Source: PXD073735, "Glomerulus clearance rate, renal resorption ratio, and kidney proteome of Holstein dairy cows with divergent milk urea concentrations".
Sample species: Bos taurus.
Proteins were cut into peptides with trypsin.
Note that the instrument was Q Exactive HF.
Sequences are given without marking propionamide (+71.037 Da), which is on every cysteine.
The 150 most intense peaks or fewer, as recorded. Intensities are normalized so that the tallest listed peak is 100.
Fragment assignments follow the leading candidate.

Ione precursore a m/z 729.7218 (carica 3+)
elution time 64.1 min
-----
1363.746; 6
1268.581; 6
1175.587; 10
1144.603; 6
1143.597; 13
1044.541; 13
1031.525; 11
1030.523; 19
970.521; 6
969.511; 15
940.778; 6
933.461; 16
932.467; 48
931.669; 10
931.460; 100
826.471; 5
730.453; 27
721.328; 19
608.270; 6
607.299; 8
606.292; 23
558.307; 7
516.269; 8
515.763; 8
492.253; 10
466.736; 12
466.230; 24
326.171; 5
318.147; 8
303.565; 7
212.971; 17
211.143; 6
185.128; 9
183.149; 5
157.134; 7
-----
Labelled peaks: 492.253 [y4], 606.292 [y5 +N], 721.328 [y6 +D], 1044.541 [y9 +LPL], 318.147 [b3 +M(+15.99)GL], 931.460 [b8], 466.230 [b8(2+)], 1030.523 [b9 +V], 515.763 [b9(2+)], 1143.597 [b10 +L], 969.511 [b17-H2O(2+)], 183.149 [int(LP-CO)], 211.143 [int(LP)], 326.171 [int(PLD)], 466.736 [b8(2+) 13C], 516.269 [b9(2+) 13C], 607.299 [y5 13C], 932.467 [b8 13C], 1031.525 [b9 13C], 1144.603 [b10 13C]
Sequences that fit: {"M(+15.99)GLINKEEVLLPLDNPYGR": 0.90}
Chemical formula: C97H159N25O30S
Precursor mass error: +1.4 ppm
Explained intensity: 71%
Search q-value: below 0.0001
Source protein: Uricase (UOX, Q3MHG7)
Taxon: Bos taurus
Neutral mass: 2186.144 Da
Residues the ladder does not order: M1-L3, I4-E8, L11-L13, P16-R19